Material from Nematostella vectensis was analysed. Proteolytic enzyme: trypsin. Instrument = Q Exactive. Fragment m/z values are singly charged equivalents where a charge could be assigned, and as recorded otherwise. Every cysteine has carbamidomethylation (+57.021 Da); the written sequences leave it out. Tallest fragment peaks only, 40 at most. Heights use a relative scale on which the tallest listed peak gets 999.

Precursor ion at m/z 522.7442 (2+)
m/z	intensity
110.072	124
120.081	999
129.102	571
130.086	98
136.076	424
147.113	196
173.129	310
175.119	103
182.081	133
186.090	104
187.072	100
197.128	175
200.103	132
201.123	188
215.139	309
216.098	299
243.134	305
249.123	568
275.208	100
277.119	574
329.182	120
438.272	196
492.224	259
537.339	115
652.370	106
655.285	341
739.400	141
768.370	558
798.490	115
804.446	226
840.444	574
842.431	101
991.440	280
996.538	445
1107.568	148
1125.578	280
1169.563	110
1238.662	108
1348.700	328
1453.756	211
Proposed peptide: FELYGCQK [99%]
Molecular formula: C47H69N11O14S | Calculated mass: 1043.4746 Da | Error: -0.7 ppm | Share of listed intensity explained: 43% | Backbone bonds with an ion: 4 of 7 | From protein: Macrophage mannose receptor 1-like (NEMVEDRAFT_v1g196785, A7RGD7) | Position in protein: 2277-2284 | Species: Nematostella vectensis
Explained peaks:
m/z 120.081: Imm-F
m/z 129.102: y1-H2O
m/z 130.086: y1-NH3
m/z 136.076: Imm-Y
m/z 147.113: y1
m/z 249.123: a2
m/z 277.119: b2
m/z 492.224: y4
m/z 655.285: y5
m/z 768.370: y6